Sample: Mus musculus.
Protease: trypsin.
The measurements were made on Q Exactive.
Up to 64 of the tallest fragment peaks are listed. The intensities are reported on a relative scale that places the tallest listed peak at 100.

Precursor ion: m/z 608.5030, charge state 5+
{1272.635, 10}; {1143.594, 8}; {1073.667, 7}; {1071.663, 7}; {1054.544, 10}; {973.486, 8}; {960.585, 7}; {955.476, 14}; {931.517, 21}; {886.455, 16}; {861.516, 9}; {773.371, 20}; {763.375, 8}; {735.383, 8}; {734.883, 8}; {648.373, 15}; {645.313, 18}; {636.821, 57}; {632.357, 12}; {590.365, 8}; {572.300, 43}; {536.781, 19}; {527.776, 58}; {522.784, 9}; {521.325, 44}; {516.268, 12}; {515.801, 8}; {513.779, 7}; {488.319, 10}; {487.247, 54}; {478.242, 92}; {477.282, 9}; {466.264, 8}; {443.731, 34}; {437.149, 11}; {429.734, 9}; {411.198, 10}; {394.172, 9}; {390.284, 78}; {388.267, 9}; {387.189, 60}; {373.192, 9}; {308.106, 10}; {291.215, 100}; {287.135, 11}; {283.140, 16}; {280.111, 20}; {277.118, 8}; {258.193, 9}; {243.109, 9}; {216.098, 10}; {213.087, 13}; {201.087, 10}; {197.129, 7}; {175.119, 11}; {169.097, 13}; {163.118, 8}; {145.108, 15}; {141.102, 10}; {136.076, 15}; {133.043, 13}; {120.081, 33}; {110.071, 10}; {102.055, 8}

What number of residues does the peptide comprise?
24 residues in total.

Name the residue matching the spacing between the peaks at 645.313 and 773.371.
That is a gap of 128.058, so it matches glutamine (Q) (residue mass 128.059).

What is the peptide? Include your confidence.
1) [iTRAQ4plex]-AYHEQLSVAEITNAC[Carbamidomethyl]FEPANQMVK[iTRAQ4plex], probability 0.99

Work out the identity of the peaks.
291.215 = y1, 390.284 = y2, 521.325 = y3, 931.517 = y7, 466.264 = y7++, 516.268 = b3, 645.313 = b4, 773.371 = b5, 387.189 = b5++, 886.455 = b6, 443.731 = b6++, 973.486 = b7, 487.247 = b7++, 536.781 = b8++, 1143.594 = b9, 572.300 = b9++, 1272.635 = b10, 636.821 = b10++, 632.357 = y4-NH3, 955.476 = b7-H2O, 478.242 = b7-H2O++, 1054.544 = b8-H2O, 527.776 = b8-H2O++, 734.883 = b12-H2O++, 141.102 = internal-PA-CO, 169.097 = internal-PA, 201.087 = internal-AE, 216.098 = internal-TN, 243.109 = internal-NQ, 277.118 = internal-FE, 280.111 = internal-C[Carbamidomethyl]F-CO, 283.140 = internal-PAN, 287.135 = internal-TNA, 308.106 = internal-C[Carbamidomethyl]F, 411.198 = internal-PANQ, 437.149 = internal-C[Carbamidomethyl]FE, 102.055 = imm. E, 110.071 = imm. H, 120.081 = imm. F, 133.043 = imm. C(cam), 136.076 = imm. Y, 145.108 = whole tag, 735.383 = b12-H2O++ isotope

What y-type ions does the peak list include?
y1, y2, y3 and y7.

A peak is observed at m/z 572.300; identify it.
Ion b9++ is the peak at m/z 572.300: the first 9 residues (AYHEQLSVA), charge 2+.